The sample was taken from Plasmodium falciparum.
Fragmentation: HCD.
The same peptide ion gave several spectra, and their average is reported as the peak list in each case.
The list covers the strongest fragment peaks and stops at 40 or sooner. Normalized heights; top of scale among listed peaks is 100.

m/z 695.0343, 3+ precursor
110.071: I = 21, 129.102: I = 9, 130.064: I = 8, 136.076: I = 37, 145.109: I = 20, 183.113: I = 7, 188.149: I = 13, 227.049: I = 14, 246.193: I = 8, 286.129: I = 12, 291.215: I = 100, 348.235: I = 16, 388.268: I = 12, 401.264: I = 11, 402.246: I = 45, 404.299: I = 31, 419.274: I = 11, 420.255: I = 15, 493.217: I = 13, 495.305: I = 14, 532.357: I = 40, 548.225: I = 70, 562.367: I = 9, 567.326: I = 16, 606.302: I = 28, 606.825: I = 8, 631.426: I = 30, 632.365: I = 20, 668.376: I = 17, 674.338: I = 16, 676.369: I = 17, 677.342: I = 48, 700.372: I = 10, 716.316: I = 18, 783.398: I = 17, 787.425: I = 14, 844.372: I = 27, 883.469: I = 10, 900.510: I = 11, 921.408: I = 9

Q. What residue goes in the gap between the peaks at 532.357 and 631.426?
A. Peak-to-peak difference 99.069; matches valine (V), residue mass 99.068.

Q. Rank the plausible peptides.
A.
* [iTRAQ4plex]-C[Carbamidomethyl]ENPAQFFSNLVIQK[iTRAQ4plex], 99%

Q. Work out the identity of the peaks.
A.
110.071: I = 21 none, 129.102: I = 9 none, 130.064: I = 8 none, 136.076: I = 37 none, 145.109: I = 20 tag ion, 183.113: I = 7 none, 188.149: I = 13 none, 227.049: I = 14 none, 246.193: I = 8 none, 286.129: I = 12 none, 291.215: I = 100 y1, 348.235: I = 16 none, 388.268: I = 12 none, 401.264: I = 11 y2-H2O, 402.246: I = 45 y2-NH3, 404.299: I = 31 none, 419.274: I = 11 y2, 420.255: I = 15 none, 493.217: I = 13 none, 495.305: I = 14 none, 532.357: I = 40 y3, 548.225: I = 70 b3, 562.367: I = 9 none, 567.326: I = 16 none, 606.302: I = 28 none, 606.825: I = 8 none, 631.426: I = 30 y4, 632.365: I = 20 none, 668.376: I = 17 none, 674.338: I = 16 none, 676.369: I = 17 none, 677.342: I = 48 none, 700.372: I = 10 none, 716.316: I = 18 b5, 783.398: I = 17 none, 787.425: I = 14 none, 844.372: I = 27 b6, 883.469: I = 10 none, 900.510: I = 11 none, 921.408: I = 9 none

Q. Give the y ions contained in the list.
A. y1, y2, y3 and y4.

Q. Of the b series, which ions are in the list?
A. b3, b5 and b6.

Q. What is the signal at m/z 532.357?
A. The m/z 532.357 peak is y3, meaning the last 3 residues (IQK), charge 1+.